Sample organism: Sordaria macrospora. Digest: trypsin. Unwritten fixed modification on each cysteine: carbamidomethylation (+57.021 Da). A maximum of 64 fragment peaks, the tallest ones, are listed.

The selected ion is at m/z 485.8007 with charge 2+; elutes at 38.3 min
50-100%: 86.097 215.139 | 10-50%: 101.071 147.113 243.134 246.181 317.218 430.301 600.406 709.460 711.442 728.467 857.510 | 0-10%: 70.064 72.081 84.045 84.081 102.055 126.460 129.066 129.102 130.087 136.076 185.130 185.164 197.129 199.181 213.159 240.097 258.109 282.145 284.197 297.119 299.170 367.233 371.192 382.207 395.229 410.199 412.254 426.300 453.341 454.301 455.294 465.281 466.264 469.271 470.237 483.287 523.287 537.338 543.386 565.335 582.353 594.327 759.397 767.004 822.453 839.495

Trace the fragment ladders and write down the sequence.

The neutral mass is 969.587 Da for the 2+ precursor at m/z 485.8007.

Starting from water plus a proton (19.018), the y series reads from the C-terminus:
y1 147.113: +128.095 = K
y2 246.181: +99.068 = V
y3 317.218: +71.037 = A
y4 430.301: +113.083 = L/I
y5 543.386: +113.085 = L/I
y6 600.406: +57.020 = G
y7 728.467: +128.061 = Q
y8 857.510: +129.043 = E
Gap from the last y ion to MH+: 113.08 = L/I

The b ions, taken from the N-terminus, build up from a proton (1.007):
b2 243.134: +242.127 = possibly E + L/I, or K + N (order not shown)
b3 371.192: +128.058 = Q

The sequence assigned to this spectrum is LEQGLLAVK, and its computed mass is 969.586 Da. The mass differences alone cannot distinguish L from I.

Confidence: firm, 99%
Fragment assignments: 72.081: imm(V), 84.045: imm(E-18), 84.081: imm(K-17), 86.097: imm(L/I), 101.071: imm(Q), 102.055: imm(E), 129.102: y1-18, 130.087: y1-17, 147.113: y1, 185.130: int(LA), 215.139: a2, 240.097: int(EQ-18), 243.134: b2, 246.181: y2, 258.109: int(EQ), 284.197: int(GLL), 299.170: int(QGL), 317.218: y3, 371.192: b3, 410.199: b4-18, 412.254: int(QGLL), 430.301: y4, 523.287: b5-18, 543.386: y5, 600.406: y6, 711.442: y7-17, 728.467: y7, 839.495: y8-18, 857.510: y8